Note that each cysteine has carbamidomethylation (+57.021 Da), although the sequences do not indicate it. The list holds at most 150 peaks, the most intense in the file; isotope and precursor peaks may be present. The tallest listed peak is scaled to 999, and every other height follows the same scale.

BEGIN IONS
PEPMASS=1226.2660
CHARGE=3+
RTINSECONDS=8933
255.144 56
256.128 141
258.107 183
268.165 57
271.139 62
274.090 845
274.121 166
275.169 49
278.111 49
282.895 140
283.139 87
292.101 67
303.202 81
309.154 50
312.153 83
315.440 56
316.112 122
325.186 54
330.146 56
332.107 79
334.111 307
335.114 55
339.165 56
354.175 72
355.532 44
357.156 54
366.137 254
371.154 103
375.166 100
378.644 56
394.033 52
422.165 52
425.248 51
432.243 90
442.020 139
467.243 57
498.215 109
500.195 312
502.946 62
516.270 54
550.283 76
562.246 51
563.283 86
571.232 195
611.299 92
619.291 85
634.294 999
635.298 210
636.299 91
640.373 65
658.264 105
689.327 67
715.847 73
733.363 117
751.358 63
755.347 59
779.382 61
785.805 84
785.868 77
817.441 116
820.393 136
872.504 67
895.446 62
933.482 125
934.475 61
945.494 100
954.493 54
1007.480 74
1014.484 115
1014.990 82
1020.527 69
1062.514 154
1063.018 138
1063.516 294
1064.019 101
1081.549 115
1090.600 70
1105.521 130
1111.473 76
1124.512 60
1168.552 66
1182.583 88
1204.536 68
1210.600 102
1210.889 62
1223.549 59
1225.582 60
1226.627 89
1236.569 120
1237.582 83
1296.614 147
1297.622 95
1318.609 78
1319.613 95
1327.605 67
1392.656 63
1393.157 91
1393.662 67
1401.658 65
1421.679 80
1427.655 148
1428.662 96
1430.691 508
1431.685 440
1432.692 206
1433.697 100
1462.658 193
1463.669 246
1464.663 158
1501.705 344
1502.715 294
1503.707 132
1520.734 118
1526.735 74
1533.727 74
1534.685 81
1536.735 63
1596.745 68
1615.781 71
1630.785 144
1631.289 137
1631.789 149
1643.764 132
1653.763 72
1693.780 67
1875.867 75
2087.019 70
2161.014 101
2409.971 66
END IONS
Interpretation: MAATPANYGNSGVKPMGLFSRVMNTGSQFVMEGVK
How sure: 90%
Modifications: none | Formula: C159H254N44O48S4 | Monoisotopic mass: 3675.7670 Da | Error: +2.5 ppm | Explained intensity: 15% | Source protein: Sec1 family domain-containing protein 1 (SCFD1, A0A671V9B9) | Precursor neutral mass: 3675.776 Da
Explained peaks:
m/z 274.12: b3
m/z 303.20: y3
m/z 357.16: b4-H2O
m/z 375.17: b4
m/z 432.24: y4
m/z 563.28: y5
m/z 755.35: y14-NH3^2
m/z 1007.48: y9-NH3
m/z 1063.52: y10-H2O
m/z 1081.55: y10
m/z 1182.58: y11
m/z 1296.61: y12
m/z 1297.62: y12+i
m/z 1318.61: b26-NH3^2
m/z 1427.66: y13
m/z 1428.66: y13+i
m/z 1501.71: y28-H2O^2
m/z 1526.74: y14
m/z 1693.78: y32-NH3^2
m/z 2087.02: y19

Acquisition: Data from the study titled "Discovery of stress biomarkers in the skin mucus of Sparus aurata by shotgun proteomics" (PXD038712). Species: Sparus aurata. Digested with trypsin. The measurements were made on Q Exactive.